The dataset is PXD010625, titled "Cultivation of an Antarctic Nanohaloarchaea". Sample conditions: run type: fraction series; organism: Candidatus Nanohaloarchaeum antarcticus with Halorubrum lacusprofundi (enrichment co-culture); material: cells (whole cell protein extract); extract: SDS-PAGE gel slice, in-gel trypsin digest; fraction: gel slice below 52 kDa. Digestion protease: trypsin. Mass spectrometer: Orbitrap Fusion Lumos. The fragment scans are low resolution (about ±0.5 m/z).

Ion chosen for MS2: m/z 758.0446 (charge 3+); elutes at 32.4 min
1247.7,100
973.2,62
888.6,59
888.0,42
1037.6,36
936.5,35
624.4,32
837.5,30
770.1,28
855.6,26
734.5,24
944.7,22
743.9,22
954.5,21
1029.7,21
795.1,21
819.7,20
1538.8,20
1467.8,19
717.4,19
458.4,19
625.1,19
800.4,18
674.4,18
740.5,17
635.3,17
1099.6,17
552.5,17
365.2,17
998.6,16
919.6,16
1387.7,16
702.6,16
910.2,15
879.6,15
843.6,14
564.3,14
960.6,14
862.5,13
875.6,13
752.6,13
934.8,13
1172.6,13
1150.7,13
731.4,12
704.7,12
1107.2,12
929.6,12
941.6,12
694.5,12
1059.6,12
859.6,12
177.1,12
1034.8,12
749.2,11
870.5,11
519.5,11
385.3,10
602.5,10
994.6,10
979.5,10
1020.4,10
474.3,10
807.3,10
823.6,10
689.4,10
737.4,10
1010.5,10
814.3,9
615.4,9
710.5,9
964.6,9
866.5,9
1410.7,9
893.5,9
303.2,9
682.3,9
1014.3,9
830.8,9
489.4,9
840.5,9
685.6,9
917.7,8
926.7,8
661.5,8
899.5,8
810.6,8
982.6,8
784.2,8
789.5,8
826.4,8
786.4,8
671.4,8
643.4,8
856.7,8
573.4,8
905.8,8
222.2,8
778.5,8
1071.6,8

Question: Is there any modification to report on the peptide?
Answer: Yes, specifically carbamidomethylation on the N-terminus and carbamidomethylation on C2.

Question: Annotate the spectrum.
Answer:
  303.2 y2 +QR
  489.4 y4 +GE
  674.4 y6 +GK
  837.5 y7 +Y
  936.5 y8 +V
  1037.6 y9 +T
  519.5 y9++
  1150.7 y10 +I
  1247.7 y11 +P
  624.4 y11++
  1410.7 y12 +Y
  1467.8 y13 +G
  1538.8 y14 +A
  770.1 y14++
  954.5 y18++
  1034.8 y19++ +C[Carbamidomethyl]
  365.2 b2 +[Carbamidomethyl]-FC[Carbamidomethyl]
  564.3 b4 +AQ
  635.3 b5 +A
  862.5 b8 +VAG
  717.4 b6-NH3
  177.1 a1
  734.5 y13++ or b6
  819.7 y15++ or b15-H2O++

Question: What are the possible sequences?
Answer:
#1 [Carbamidomethyl]-FC[Carbamidomethyl]AQAVAGYPITVYGKGEQR (0.85)

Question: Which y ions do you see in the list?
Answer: y2, y4, y6, y7, y8, y9, y10, y11, y12, y13, y14, y18 and y19.

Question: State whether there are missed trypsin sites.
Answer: 1, located after K16.